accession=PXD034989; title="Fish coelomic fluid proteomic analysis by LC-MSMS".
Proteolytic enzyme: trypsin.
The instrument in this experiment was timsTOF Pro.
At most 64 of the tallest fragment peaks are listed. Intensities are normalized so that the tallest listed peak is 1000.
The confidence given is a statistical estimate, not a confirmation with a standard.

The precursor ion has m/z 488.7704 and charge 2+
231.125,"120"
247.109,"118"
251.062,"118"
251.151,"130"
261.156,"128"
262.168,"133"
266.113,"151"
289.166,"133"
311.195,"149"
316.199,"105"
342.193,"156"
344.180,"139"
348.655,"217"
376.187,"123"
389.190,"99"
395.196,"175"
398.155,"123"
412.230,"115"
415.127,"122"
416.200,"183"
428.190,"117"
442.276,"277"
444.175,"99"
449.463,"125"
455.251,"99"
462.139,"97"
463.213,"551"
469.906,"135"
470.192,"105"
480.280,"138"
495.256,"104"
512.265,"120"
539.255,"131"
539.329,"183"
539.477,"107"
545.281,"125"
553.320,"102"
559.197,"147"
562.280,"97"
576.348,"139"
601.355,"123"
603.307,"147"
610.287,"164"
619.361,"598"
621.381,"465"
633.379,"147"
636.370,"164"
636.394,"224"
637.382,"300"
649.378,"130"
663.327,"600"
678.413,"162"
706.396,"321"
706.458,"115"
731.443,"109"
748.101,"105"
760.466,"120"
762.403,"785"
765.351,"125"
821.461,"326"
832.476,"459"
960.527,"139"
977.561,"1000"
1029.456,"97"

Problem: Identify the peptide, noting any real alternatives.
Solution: LTVTVSDGGK, probability 99%

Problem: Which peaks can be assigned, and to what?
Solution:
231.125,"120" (?)
247.109,"118" (?)
251.062,"118" (?)
251.151,"130" (?)
261.156,"128" (y3)
262.168,"133" (?)
266.113,"151" (?)
289.166,"133" (?)
311.195,"149" (?)
316.199,"105" (?)
342.193,"156" (?)
344.180,"139" (?)
348.655,"217" (?)
376.187,"123" (y4)
389.190,"99" (?)
395.196,"175" (?)
398.155,"123" (?)
412.230,"115" (?)
415.127,"122" (?)
416.200,"183" (?)
428.190,"117" (?)
442.276,"277" (?)
444.175,"99" (?)
449.463,"125" (?)
455.251,"99" (?)
462.139,"97" (?)
463.213,"551" (y5)
469.906,"135" (?)
470.192,"105" (?)
480.280,"138" (?)
495.256,"104" (?)
512.265,"120" (?)
539.255,"131" (?)
539.329,"183" (?)
539.477,"107" (?)
545.281,"125" (?)
553.320,"102" (?)
559.197,"147" (?)
562.280,"97" (y6)
576.348,"139" (?)
601.355,"123" (b6)
603.307,"147" (?)
610.287,"164" (?)
619.361,"598" (?)
621.381,"465" (?)
633.379,"147" (?)
636.370,"164" (?)
636.394,"224" (?)
637.382,"300" (?)
649.378,"130" (?)
663.327,"600" (y7)
678.413,"162" (?)
706.396,"321" (?)
706.458,"115" (?)
731.443,"109" (?)
748.101,"105" (?)
760.466,"120" (?)
762.403,"785" (y8)
765.351,"125" (?)
821.461,"326" (?)
832.476,"459" (?)
960.527,"139" (?)
977.561,"1000" (?)
1029.456,"97" (?)

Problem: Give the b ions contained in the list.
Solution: b6.